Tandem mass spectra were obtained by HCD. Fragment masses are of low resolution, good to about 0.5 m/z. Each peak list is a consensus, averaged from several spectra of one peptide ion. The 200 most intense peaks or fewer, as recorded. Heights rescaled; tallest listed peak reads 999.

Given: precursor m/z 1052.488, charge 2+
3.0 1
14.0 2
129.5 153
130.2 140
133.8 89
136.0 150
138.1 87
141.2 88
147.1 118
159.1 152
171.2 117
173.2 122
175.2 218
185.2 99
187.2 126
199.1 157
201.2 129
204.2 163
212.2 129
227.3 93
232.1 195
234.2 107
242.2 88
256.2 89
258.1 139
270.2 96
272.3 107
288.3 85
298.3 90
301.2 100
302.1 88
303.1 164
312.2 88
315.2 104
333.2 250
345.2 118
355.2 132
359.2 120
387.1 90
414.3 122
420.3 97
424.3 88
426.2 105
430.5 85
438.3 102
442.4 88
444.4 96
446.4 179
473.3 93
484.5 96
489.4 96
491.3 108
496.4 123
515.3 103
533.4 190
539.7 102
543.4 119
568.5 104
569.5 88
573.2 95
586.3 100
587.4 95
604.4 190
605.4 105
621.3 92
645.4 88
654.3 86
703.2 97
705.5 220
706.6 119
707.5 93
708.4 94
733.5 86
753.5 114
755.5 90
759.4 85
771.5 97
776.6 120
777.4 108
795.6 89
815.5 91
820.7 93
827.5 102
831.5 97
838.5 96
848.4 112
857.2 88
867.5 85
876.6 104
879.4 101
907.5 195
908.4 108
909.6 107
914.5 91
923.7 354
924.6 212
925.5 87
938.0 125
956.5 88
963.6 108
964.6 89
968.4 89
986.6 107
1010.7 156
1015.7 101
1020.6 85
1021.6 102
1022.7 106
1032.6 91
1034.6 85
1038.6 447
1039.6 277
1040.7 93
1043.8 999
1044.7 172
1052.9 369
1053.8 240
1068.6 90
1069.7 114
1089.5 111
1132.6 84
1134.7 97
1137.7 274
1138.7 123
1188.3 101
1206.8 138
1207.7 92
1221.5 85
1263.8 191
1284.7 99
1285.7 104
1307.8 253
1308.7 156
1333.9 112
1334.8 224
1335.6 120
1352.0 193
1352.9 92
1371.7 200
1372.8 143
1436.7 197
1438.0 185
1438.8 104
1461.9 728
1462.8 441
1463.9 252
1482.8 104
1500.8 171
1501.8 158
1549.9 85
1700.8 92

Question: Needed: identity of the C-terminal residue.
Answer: Residue: arginine (R).

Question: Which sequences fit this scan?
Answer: {"AC(+57.02)ATSLESM(+15.99)VDFATASLGTR": 0.99}

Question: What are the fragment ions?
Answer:
- 175.2: y(1)+
- 204.2: a(2)+
- 232.1: b(2)+
- 303.1: b(3)+
- 333.2: y(3)+
- 446.4: y(4)+
- 473.3: b(5)-H2O+
- 491.3: b(5)+
- 533.4: y(5)+
- 586.3: b(6)-H2O+
- 604.4: y(6)+ or b(6)+
- 705.5: y(7)+
- 706.6: y(7)+ iso1
- 733.5: b(7)+
- 776.6: y(8)+
- 923.7: y(9)+
- 924.6: y(9)+ iso1
- 1020.6: y(10)-H2O+
- 1021.6: y(10)-NH3+
- 1038.6: y(10)+
- 1039.6: y(10)+ iso1
- 1043.8: prec-H2O++
- 1137.7: y(11)+
- 1138.7: y(11)+ iso1
- 1284.7: y(12)+
- 1371.7: y(13)+
- 1372.8: y(13)+ iso1
- 1500.8: y(14)+ or b(14)+
- 1700.8: y(16)+

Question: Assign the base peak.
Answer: m/z 1043.8 is assigned as prec-H2O++, that is, the whole peptide after loss of water.

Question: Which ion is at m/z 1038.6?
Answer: The peak at m/z 1038.6 belongs to y(10)+, i.e. the last 10 residues (DFATASLGTR), charge 1+.

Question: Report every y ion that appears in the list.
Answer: y1, y3, y4, y5, y7, y8, y9, y10, y11, y12, y13 and y16.